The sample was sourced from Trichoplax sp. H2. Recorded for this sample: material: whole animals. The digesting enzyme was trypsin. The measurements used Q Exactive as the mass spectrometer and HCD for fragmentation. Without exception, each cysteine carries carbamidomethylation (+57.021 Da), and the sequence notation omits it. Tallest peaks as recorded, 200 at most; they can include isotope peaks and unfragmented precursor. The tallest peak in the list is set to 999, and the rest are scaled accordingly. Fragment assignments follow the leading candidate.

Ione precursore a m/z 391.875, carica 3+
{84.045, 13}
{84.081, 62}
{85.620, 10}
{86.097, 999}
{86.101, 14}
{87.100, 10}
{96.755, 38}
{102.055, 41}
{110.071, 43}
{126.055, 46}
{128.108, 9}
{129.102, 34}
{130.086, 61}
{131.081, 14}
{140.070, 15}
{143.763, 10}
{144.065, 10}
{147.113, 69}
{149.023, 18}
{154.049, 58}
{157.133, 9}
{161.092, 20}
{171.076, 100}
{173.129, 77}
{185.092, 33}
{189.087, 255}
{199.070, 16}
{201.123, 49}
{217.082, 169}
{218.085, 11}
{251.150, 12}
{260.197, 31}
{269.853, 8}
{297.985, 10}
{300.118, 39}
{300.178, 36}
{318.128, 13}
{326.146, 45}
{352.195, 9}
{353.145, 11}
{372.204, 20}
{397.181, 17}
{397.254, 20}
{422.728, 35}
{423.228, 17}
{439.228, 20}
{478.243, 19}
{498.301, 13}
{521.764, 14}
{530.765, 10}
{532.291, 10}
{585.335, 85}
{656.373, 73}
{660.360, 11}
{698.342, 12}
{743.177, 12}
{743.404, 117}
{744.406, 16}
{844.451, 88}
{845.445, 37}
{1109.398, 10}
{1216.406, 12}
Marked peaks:
147.113,y1
260.197,y2
397.254,y3
498.301,y4
585.335,y5
656.373,y6
743.404,y7
372.204,y7(2+)
844.451,y8
422.728,y8(2+)
530.765,y10(2+)
201.123,b2
129.102,y1-H2O
130.086,y1-NH3
478.243,y9-H2O(2+)
521.764,y10-H2O(2+)
173.129,a2
161.092,int. TS-CO
171.076,int. TS-H2O
189.087,int. TS
199.070,int. SE-H2O
217.082,int. SE
251.150,int. HI
300.118,int. SET-H2O
318.128,int. SET
326.146,int. STH
352.195,int. THI
397.181,int. ASTH
439.228,int. STHI
84.045,E-H2O immonium
84.081,K-NH3 immonium
86.097,L/I immonium
102.055,E immonium
110.071,H immonium
87.100,L/I immonium 13C
218.085,int. SE 13C
423.228,y8(2+) 13C
744.406,y7 13C
Candidate peptides:
1) ISETSASTHIK - 99%
Formula: C49H84N14O19
Theoretical neutral mass: 1172.6037 Da
Bond coverage: 10 of 10
From protein: H15 domain-containing protein (TRIADDRAFT_53828, B3RQA0)
Position in protein: 58-68
Order taken from the database: none